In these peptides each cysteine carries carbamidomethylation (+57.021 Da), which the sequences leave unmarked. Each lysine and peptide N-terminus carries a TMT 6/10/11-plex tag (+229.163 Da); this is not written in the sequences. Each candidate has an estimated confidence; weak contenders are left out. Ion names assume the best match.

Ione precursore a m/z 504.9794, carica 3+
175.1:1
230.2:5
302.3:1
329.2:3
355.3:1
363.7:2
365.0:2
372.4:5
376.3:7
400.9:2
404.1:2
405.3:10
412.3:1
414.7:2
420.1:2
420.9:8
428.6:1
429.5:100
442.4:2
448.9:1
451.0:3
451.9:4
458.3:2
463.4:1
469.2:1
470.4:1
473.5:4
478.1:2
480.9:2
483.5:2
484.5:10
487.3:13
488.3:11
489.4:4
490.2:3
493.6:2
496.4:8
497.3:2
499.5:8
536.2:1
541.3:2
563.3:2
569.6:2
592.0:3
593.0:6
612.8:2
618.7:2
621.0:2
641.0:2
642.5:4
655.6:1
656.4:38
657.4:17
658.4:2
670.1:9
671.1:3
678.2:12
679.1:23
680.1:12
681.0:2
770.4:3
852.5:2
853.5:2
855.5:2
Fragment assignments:
329.2 → b1+
372.4 → y4++
429.5 → y5++
442.4 → b2+
487.3 → y6++
593.0 → y8++
612.8 → b7++
656.4 → b4+
657.4 → b4+ 13C
670.1 → b8++
770.4 → b5+
Putative peptide: VLVDNPKNR
How sure: very high
Modifications: only the fixed ones
Elemental formula: C61[13C]8H119N17[15N]2O18
Calculated monoisotopic mass: 1511.9190 Da
Precursor mass error: -1.7 ppm
Share of listed intensity explained: 49%
Protein match: Integrin beta-4 (ITGB4, P16144)
Species: Homo sapiens
Residues whose order the peaks leave open: P6-K7

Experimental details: The sample analysed here came from Homo sapiens. Conditions of this sample: fraction: 17. The proteins underwent trypsin digestion. Fragmentation by CID; spectra measured on Orbitrap Fusion Lumos. Low-resolution MS/MS; allow 0.5 m/z on fragment masses.